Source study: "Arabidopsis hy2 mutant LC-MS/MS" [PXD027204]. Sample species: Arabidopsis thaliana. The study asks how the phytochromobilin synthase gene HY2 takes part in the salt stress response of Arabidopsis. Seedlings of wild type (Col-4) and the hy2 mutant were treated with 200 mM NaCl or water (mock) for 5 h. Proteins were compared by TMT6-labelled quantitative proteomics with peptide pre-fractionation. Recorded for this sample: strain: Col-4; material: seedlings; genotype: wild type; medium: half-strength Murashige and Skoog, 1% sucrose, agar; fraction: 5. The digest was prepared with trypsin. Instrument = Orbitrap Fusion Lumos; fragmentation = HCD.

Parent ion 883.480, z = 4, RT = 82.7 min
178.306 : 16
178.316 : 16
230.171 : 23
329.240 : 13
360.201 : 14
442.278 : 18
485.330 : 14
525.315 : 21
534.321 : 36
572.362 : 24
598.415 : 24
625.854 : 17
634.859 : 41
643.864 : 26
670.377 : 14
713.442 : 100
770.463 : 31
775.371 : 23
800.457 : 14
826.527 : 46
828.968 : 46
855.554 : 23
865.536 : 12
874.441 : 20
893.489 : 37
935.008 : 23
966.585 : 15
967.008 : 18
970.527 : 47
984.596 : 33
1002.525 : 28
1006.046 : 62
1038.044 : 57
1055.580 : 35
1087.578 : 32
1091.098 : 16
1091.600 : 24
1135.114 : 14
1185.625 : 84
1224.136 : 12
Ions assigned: 360.20 y3, 775.37 y7, 874.44 y8, 1185.63 y11, 800.46 y13++, 828.97 y14++, 893.49 y15++, 967.01 y16++, 1002.53 y17++, 1038.04 y18++, 1087.58 y19++, 329.24 b1, 485.33 b3, 598.42 b4, 713.44 b5, 826.53 b6, 984.60 b8, 935.01 y16-CH4SO++, 970.53 y17-CH4SO++, 1006.05 y18-CH4SO++, 1055.58 y19-CH4SO++, 865.54 b7-H2O, 966.59 b8-H2O, 230.17 whole tag
Candidate: [TMT6plex]-VVGIDLGTTNSAVAAM[Oxidation]EGGK[TMT6plex]PTIVTNAEGQR (almost certain)
Elemental formula: C144[13C]8H258N40[15N]2O51S | Share of listed intensity explained: 70% | Bond coverage: 17 of 30 | Stretches of unproven order: V2-G3, G7-T8, T9-A12, G19-K20, P21-I23, T25-E28, G29-R31